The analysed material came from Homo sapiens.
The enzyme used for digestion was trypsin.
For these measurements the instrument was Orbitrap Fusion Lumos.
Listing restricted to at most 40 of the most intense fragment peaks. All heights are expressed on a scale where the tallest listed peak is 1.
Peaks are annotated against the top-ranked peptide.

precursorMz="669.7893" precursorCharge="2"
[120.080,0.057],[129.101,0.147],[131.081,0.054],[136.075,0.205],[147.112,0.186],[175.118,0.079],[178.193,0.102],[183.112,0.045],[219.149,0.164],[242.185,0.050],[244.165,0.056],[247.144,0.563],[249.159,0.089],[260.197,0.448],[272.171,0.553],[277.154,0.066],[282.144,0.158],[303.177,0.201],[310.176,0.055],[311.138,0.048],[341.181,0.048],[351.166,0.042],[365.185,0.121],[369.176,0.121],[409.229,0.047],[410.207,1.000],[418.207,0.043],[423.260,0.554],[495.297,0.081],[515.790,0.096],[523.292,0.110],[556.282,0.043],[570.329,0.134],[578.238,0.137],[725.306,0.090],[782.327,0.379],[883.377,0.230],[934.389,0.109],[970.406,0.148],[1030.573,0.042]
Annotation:
mz,ion
782.327,y6
883.377,y7
303.177,y2
282.144,b3
970.406,y8
578.238,y4
369.176,b4
725.306,y5
175.118,y1
120.080,imm F
341.181,a4
183.112,a2
418.207,y3
351.166,b4-H2O
What it could be: {"(pyro)-QVASSTGFC(cam)DQR": "near certain"}
Elemental formula: C54H83N17O21S | Monoisotopic mass: 1337.5670 Da | Precursor mass error: -2.2 ppm | Share of listed intensity explained: 26% | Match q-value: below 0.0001 | Organism: Homo sapiens | Measured neutral mass: 1337.564 Da | Stretches of unproven order: Q1-A3